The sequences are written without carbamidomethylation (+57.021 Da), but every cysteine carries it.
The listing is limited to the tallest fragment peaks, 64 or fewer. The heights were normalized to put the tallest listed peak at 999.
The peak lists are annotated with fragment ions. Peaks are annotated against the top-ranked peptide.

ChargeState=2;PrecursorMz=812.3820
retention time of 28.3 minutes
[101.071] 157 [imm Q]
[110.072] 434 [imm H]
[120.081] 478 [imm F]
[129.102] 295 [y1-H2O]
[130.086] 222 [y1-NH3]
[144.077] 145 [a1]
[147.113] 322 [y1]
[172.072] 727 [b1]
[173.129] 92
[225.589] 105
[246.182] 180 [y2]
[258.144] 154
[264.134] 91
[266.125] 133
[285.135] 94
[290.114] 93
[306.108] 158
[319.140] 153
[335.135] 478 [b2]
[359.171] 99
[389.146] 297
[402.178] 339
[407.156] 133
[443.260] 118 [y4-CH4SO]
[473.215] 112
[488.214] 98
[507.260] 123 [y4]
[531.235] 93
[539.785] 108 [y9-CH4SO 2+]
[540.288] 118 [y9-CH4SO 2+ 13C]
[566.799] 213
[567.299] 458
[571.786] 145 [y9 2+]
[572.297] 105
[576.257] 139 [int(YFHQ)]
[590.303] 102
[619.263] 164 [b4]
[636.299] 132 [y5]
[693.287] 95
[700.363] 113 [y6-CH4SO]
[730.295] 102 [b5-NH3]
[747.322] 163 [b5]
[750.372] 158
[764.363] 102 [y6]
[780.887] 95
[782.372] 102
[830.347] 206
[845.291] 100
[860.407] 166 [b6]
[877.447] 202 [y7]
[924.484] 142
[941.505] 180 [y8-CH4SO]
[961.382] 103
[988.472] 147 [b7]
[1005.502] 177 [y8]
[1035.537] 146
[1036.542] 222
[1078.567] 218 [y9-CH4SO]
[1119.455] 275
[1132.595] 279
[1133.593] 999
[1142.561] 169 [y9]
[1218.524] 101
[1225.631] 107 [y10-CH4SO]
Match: [Carbamyl]-QYFHQLQEM[Oxidation]NVK, 90%
Formula: C71H106N20O22S; Calculated mass: 1622.7511 Da; Bond coverage: 10 of 11; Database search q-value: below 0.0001; From protein: Leucine-rich PPR motif-containing protein, mitochondrial (Lrpprc, Q6PB66); Residues: 605-616; Species: Mus musculus; Residues whose order the peaks leave open: M9-N10

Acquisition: Sampled organism(s): Mus musculus. Experimental condition: strain: NIH3T3; material: cell lysate; extract: biotinylated 20(S)-hydroxycholesterol probe pulldown. The protein sample was treated with trypsin for digestion. Tandem mass spectra were obtained by HCD.